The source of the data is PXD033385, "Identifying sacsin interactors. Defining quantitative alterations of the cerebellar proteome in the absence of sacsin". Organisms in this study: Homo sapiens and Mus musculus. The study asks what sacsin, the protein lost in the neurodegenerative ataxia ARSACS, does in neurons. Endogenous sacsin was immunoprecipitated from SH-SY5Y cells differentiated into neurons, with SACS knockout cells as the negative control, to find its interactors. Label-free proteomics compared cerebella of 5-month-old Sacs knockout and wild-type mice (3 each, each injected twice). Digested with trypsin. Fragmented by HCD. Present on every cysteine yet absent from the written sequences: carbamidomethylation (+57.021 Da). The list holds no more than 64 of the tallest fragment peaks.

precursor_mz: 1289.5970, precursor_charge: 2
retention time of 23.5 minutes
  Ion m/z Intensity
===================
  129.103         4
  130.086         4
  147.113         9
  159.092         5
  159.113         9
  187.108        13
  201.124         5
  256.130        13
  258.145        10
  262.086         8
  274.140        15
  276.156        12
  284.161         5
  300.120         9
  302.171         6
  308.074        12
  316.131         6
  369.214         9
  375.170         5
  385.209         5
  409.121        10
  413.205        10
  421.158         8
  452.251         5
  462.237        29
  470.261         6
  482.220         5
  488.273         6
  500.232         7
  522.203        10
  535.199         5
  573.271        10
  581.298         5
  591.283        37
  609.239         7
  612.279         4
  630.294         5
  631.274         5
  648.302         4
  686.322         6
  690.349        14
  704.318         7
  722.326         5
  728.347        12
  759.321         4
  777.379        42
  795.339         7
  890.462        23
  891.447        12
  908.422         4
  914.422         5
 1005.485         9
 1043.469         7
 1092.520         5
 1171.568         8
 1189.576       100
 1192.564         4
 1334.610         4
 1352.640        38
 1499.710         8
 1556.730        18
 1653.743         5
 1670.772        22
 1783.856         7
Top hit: SVSLTCM[Oxidation]INGFYPSDISVEWEK
Confidence: secure
Chemical formula: C114H172N26O38S2
Monoisotopic mass: 2577.1767 Da
Mass error: +1.1 ppm
Identified fragments: 1189.576: y10; 777.379: y6; 1352.640: y11; 591.283: y4; 462.237: y3; 890.462: y7; 1670.772: y14; 1556.730: y13; 274.140: b3; 690.349: y5; 256.130: b3-H2O; 187.108: b2; 276.156: y2; 308.074: int CM[Oxidation]; 409.121: int TCM[Oxidation]; 413.205: int PSDI; 258.145: y2-H2O; 573.271: y4-H2O; 522.203: int LTCM[Oxidation]; 159.113: a2; 300.120: int PSD; 369.214: b4-H2O; 1005.485: y8; 147.113: y1; 1171.568: y10-H2O; 1499.710: y12; 421.158: int CM[Oxidation]I; 262.086: int TC; 795.339: b7; 1783.856: y15; 488.273: b5; 470.261: b5-H2O; 302.171: int SLT; 316.131: int EW; 201.124: int SL; 1092.520: y9; 630.294: b6-H2O; 535.199: int CM[Oxidation]IN; 284.161: int SLT-H2O; 159.092: W immonium; 375.170: int LTC; 1653.743: y14-NH3; 129.103: y1-H2O; 908.422: b8; 648.302: b6; 130.086: y1-NH3